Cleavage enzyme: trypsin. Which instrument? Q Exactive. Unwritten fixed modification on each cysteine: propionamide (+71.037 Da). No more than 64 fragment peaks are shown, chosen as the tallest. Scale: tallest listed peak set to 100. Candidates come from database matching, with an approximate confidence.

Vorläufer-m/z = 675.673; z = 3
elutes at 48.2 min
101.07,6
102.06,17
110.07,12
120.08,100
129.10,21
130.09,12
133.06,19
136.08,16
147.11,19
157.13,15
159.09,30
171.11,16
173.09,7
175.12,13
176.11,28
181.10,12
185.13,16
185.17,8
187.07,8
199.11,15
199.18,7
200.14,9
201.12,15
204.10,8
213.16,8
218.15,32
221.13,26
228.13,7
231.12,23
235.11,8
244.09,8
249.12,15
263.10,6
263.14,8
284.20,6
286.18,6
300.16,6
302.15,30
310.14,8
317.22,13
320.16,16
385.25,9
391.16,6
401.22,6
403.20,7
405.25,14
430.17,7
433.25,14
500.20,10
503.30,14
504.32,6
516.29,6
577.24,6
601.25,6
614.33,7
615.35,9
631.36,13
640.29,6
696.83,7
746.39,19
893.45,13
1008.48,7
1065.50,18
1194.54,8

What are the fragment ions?
101.07 (imm(Q)) | 102.06 (imm(E)) | 120.08 (imm(F)) | 129.10 (y1-H2O) | 130.09 (y1-NH3) | 147.11 (y1) | 157.13 (internal AI-CO) | 159.09 (imm(W)) | 171.11 (internal VA) | 173.09 (internal TA) | 181.10 (internal TP-H2O) | 185.13 (internal AI) | 185.17 (internal IV-CO) | 187.07 (internal EG) | 199.11 (internal TP) | 200.14 (y2-H2O) | 201.12 (y2-NH3) | 213.16 (internal IV) | 218.15 (y2) | 221.13 (a2) | 231.12 (b2-H2O) | 235.11 (internal DF-CO) | 244.09 (internal DQ) | 249.12 (b2) | 263.10 (internal DF) | 284.20 (internal AIV) | 300.16 (internal TPT) | 302.15 (b3-H2O) | 317.22 (y3) | 320.16 (b3) | 385.25 (internal TAIV) | 391.16 (internal FDQ) | 405.25 (a4) | 430.17 (internal DQW) | 433.25 (b4) | 500.20 (internal PTEGD) | 503.30 (y4) | 577.24 (internal FDQW) | 614.33 (y5-NH3) | 615.35 (b6-H2O) | 631.36 (y5) | 696.83 (y12++) | 746.39 (y6) | 893.45 (y7) | 1008.48 (y8) | 1065.50 (y9) | 1194.54 (y10)

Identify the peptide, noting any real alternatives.
FTAIVTPTEGDFDQWVAK
Confidence in the match: near certain, 99%

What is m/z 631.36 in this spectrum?
Peak m/z 631.36 -> y5: the last 5 residues (QWVAK), charge 1+.

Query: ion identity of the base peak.
The m/z 120.08 peak is imm(F), meaning the immonium ion of phenylalanine.